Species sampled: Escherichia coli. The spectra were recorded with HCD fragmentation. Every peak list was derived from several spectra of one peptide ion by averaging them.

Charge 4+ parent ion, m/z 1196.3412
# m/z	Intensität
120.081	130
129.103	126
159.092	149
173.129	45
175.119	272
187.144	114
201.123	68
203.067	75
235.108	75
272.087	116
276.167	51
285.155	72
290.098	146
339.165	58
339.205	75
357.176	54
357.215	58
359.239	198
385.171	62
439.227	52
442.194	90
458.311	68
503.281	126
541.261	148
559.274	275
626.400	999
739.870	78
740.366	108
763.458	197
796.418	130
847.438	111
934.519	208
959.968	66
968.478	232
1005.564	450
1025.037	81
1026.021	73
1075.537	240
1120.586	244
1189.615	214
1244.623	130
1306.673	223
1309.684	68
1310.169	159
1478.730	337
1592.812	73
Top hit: SDSIGVLC(+57.02)SAVFWSQNN(+0.98)GLQLQNLTIENTLGDSVDAGNHPAVALR 55%; else SDSIGVLC(+57.02)SAVFWSQNNGLQLQN(+0.98)LTIENTLGDSVDAGNHPAVALR 25%; else SDSIGVLC(+57.02)SAVFWSQN(+0.98)NGLQLQNLTIENTLGDSVDAGNHPAVALR 10%
The doubt is over which residue is modified.
Protein: Putative acyl-CoA thioester hydrolase YbhC (ybhC, P46130)
Position in protein: 190-234
Ion assignments (top candidate):
m/z 175.119: y1 +R
m/z 359.239: y3 +AL
m/z 458.311: y4 +V
m/z 626.400: y6 +PA
m/z 763.458: y7 +H
m/z 934.519: y9 +GN
m/z 1005.564: y10 +A
m/z 503.281: y10++
m/z 1120.586: y11 +D
m/z 1306.673: y13 +SV
m/z 1478.730: y15 +GD
m/z 739.870: y15++
m/z 796.418: y16++ +L
m/z 968.478: y19++ +ENT
m/z 1025.037: y20++ +I
m/z 1075.537: y21++ +T
m/z 1309.684: y25++
m/z 203.067: b2 +SD
m/z 290.098: b3 +S
m/z 559.274: b6 +IGV
m/z 959.968: y19-NH3++
m/z 1244.623: y24-NH3++
m/z 272.087: b3-H2O
m/z 385.171: b4-H2O
m/z 442.194: b5-H2O
m/z 541.261: b6-H2O
m/z 173.129: internal SI-CO
m/z 201.123: internal SI
m/z 339.165: internal IEN-H2O
m/z 339.205: internal PAVA
m/z 357.176: internal IEN
m/z 357.215: internal SIGV
m/z 120.081: immonium F
m/z 159.092: immonium W
m/z 740.366: y15++ 13C
m/z 1310.169: y25++ 13C